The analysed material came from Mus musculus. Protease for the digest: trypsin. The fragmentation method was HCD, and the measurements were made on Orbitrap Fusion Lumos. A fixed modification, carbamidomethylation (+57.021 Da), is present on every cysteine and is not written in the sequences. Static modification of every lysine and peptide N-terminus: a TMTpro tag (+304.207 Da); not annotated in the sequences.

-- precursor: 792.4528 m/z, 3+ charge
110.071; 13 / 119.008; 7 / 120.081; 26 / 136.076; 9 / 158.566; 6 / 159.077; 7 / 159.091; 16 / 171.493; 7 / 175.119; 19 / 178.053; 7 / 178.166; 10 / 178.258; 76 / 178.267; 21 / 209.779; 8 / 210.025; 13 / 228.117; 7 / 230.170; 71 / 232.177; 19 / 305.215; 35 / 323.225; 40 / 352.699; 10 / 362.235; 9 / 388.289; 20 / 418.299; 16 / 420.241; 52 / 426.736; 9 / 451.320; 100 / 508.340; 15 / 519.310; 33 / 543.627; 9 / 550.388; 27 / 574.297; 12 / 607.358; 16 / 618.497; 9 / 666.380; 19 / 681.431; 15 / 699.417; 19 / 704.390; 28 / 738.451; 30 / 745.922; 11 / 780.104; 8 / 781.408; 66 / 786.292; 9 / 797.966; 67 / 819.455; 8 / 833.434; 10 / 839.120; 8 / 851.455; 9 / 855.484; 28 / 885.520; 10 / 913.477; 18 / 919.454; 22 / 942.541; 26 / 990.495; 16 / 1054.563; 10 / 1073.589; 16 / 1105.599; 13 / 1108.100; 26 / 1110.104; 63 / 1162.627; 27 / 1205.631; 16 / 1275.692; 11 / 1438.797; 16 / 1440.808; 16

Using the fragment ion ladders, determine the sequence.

The precursor has m/z 792.4528 and charge 3+, which gives a neutral mass of 2374.337 Da.

y series, C-terminal end first, starting from the mass of water plus a proton (19.018):
y1 451.320: +432.302 = K(+304.21)
y2 550.388: +99.068 = V
y3 681.431: +131.043 = M
y4 738.451: +57.020 = G
y5 885.520: +147.069 = F
y6 942.541: +57.021 = G
y7 1105.599: +163.058 = Y
y8 1162.627: +57.028 = G
How far from the last y ion to MH+? 1212.72 = residues left unassigned

In the b series, reading runs from the N-terminus and begins at a proton (1.007):
b1 420.241: +419.234 = D with the terminal +304.21
b2 519.310: +99.069 = V
b3 666.380: +147.070 = F
b4 781.408: +115.028 = maybe D

Given the precursor mass, the b ion at 781.408 and the y ion at 1162.627 break bonds that are 432.32 apart: K(+304.21)

Putting the steps together: DVF[115.028]KGYGFGMVK. This is not a full sequence.

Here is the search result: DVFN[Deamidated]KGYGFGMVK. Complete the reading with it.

Gap 115.028 -> N[Deamidated] (115.027)
Whole peptide: calculated 2374.318 Da, measured 2374.337.

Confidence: very likely
Explained peaks:
120.081 immonium F
136.076 immonium Y
305.215 whole tag
420.241 b1
451.320 y1
519.310 b2
550.388 y2
607.358 b5++
666.380 b3
681.431 y3
738.451 y4
781.408 b4
797.966 y9++
819.455 b9++
855.484 y10++
885.520 y5
913.477 b11++
942.541 y6
1105.599 y7
1162.627 y8